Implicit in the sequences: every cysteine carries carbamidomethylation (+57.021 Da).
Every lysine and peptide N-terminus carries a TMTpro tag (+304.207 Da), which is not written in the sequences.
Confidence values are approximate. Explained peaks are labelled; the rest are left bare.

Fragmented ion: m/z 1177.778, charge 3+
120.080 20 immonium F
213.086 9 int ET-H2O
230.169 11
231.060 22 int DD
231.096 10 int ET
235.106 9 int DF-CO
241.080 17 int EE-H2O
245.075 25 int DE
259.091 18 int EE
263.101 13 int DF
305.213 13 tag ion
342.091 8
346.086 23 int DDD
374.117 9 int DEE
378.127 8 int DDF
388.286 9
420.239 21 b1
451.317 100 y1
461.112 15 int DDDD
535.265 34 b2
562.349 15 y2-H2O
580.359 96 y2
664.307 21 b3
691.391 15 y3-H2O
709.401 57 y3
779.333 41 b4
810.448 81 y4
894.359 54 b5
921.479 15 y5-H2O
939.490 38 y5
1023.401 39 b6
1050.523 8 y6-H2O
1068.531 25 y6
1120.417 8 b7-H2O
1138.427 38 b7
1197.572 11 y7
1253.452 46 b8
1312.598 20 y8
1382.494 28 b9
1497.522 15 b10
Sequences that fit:
  DDEDDEDDEDDDDDDFDEEETEEK - very high, 99%
Modified residues: only the fixed ones; Formula: C127[13C]14H201N27[15N]4O74; Calculated mass: 3530.3269 Da; Explained intensity: 97%; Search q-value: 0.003; Observed mass: 3530.312 Da; Cleavage: one end was not made by the enzyme; Order taken from the database: D11-F16

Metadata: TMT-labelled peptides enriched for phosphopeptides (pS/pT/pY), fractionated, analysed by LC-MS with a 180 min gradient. Experimental condition: fraction: 1. For digestion, trypsin was used. The method of fragmentation was HCD.